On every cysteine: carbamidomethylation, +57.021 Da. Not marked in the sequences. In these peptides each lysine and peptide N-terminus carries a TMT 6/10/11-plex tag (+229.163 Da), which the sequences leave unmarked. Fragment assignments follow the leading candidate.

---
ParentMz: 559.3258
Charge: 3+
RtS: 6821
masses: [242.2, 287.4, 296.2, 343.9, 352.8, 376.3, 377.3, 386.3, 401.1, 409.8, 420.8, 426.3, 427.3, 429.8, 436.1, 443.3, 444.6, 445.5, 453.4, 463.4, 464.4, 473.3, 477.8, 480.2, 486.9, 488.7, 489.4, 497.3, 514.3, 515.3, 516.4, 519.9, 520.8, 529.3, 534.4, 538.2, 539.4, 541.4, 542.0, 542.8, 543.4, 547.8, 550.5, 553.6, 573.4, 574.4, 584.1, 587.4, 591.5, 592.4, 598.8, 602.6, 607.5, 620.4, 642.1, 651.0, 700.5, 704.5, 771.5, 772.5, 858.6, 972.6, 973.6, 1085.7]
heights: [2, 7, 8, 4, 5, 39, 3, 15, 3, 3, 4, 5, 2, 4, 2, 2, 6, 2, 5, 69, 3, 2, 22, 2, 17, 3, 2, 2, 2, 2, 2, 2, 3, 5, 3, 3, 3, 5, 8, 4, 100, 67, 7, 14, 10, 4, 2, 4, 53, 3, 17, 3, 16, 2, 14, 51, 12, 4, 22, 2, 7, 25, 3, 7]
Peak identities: 376.3 [y1 +K]; 463.4 [y2 +S]; 591.5 [y3 +Q]; 296.2 [y3^2]; 704.5 [y4 +L]; 352.8 [y4^2]; 409.8 [y5^2 +N]; 453.4 [y6^2 +S]; 587.4 [b3 +IDE]; 700.5 [b4 +I]; 771.5 [b5 +A]; 386.3 [b5^2]; 858.6 [b6 +S]; 429.8 [b6^2]; 972.6 [b7 +N]; 486.9 [b7^2]; 1085.7 [b8 +L]; 543.4 [b8^2]; 607.5 [b9^2 +Q]; 651.0 [b10^2 +S]; 573.4 [y3-H2O]; 420.8 [b6-H2O^2]; 477.8 [b7-H2O^2]; 534.4 [b8-H2O^2]; 642.1 [b10-H2O^2]; 598.8 [b9-H2O^2 or b9-NH3^2]; 553.6 [prec-H2O^3]; 464.4 [y2+i]; 592.4 [y3+i]; 772.5 [b5+i]; 973.6 [b7+i]
Top hit: IDEIASNLQSK 0.99
PTMs: only the fixed ones
Molecular formula: C67[13C]8H128N16[15N]2O24
Monoisotopic mass: 1674.9558 Da
Bond coverage: 8 of 10
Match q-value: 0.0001
Protein match: Zinc finger protein 462 (ZNF462, Q96JM2)
Protein positions: 696-706
Protein's organism: Homo sapiens
Measured neutral mass: 1674.956 Da

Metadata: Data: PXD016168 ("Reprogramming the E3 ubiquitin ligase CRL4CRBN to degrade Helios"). Organism: Homo sapiens. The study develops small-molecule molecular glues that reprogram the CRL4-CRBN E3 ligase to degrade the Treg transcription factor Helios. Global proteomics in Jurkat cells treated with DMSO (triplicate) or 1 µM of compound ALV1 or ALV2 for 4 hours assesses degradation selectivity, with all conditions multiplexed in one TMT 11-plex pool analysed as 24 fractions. Recorded for this sample: run type: fraction series; strain: Jurkat; material: cells; health: T-cell acute lymphoblastic leukemia cell line; time: 4 hours; tmt channels: vehicle (DMSO) x3, ALV1 1 µM, ALV2 1 µM; fraction: 17. Protein digestion was performed with trypsin. MS instrument: Orbitrap Fusion Lumos | fragmentation: CID. Low-resolution MS/MS; allow 0.5 m/z on fragment masses.